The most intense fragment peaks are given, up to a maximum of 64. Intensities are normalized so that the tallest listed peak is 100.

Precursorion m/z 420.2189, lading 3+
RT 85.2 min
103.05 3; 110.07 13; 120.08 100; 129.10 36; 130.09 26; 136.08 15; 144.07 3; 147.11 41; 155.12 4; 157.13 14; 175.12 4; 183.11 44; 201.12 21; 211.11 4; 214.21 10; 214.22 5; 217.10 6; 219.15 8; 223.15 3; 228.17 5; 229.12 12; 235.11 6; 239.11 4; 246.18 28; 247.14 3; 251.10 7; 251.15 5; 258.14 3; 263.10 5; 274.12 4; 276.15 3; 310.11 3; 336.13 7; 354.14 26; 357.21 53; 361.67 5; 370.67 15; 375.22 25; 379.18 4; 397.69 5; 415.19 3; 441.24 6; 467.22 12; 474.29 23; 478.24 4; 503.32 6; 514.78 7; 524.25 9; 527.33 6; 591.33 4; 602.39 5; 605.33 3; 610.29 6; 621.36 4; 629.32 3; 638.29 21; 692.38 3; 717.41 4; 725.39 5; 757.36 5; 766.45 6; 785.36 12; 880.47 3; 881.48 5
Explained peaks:
120.08 imm. F
357.21 y3-H2O
147.11 y1
129.10 y1-H2O
246.18 y2
354.14 b3
130.09 y1-NH3
375.22 y3
474.29 y4
201.12 int(VE-CO)
638.29 b6
110.07 imm. H
229.12 int(VE)
467.22 b4
785.36 b7
524.25 b5
219.15 int(FV-CO)
336.13 b3-H2O
610.29 a6
757.36 a7
251.15 int(HI)
228.17 y2-H2O
621.36 y5
239.11 int(TH)
211.11 int(VE-H2O)
223.15 int(HI-CO)
247.14 int(FV)
Peptide candidates: {"DTHIGNFVEVK": 0.99}
Mods: none
Share of listed intensity explained: 68%
Bonds covered: 8 of 10
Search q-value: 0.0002
Residues whose order the peaks leave open: D1-H3

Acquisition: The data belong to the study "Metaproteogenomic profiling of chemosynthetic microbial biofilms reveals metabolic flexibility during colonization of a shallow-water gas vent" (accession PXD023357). Sample details: organism: microbial mat metagenome (Epsilon- and Gammaproteobacteria); material: filamentous microbial biofilm; setting: shallow-water marine gas vent, about 3 m depth; extract: total protein, Laemmli buffer and urea, in-gel trypsin digest; method: label-free nanoLC-MS/MS, C18, Q Exactive HF, data-dependent acquisition. Enzyme: trypsin.